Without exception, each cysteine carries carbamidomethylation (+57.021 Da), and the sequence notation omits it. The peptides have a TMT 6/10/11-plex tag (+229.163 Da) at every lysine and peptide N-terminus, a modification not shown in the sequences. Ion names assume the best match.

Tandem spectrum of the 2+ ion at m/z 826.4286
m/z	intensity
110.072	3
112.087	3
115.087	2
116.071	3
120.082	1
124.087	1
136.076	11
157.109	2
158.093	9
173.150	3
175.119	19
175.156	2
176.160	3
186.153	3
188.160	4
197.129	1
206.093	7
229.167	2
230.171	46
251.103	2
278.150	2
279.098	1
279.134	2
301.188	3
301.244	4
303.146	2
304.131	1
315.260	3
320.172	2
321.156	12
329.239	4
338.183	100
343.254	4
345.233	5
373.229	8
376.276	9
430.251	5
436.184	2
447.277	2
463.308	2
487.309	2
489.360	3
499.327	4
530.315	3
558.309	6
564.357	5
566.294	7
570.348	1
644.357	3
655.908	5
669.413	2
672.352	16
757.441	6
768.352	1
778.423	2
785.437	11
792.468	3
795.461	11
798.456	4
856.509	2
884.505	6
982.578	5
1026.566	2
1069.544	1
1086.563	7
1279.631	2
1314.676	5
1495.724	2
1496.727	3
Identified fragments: 175.119 = y1, 338.183 = y2, 566.294 = y4, 768.352 = y6, 1279.631 = y11, 373.229 = b1, 430.251 = b2, 558.309 = b3, 672.352 = b4, 785.437 = b5, 884.505 = b6, 1086.563 = b8, 1314.676 = b10, 157.109 = y1-H2O, 158.093 = y1-NH3, 320.172 = y2-H2O, 321.156 = y2-NH3, 436.184 = y3-NH3, 1069.544 = b8-NH3, 345.233 = a1, 530.315 = a3, 644.357 = a4, 757.441 = a5, 856.509 = a6, 251.103 = internal DY-CO, 279.098 = internal DY, 112.087 = immonium R-NH3, 136.076 = immonium Y, 230.171 = tag ion
Candidates:
1) E[Methyl]GQNLVSDIDYR - 0.90
Chemical formula: C68[13C]4H115N18[15N]O25 | Calculated monoisotopic mass: 1650.8416 Da | Explained intensity: 70% | Protein match: Nebulin (Neb, A0A571BF58)

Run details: Origin (species): Mus musculus. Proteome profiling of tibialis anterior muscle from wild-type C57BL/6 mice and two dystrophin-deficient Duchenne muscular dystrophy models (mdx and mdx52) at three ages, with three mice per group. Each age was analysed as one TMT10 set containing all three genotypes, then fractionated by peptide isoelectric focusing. Sample details: strain: C57BL/6 background; material: tibialis anterior muscle; health: mixed: healthy and Duchenne muscular dystrophy models; multiplexed genotypes: wild type, mdx, mdx52 (3 mice each); fraction: IEF fraction 29. The peptides result from digestion with trypsin. Which instrument and fragmentation? Q Exactive and HCD.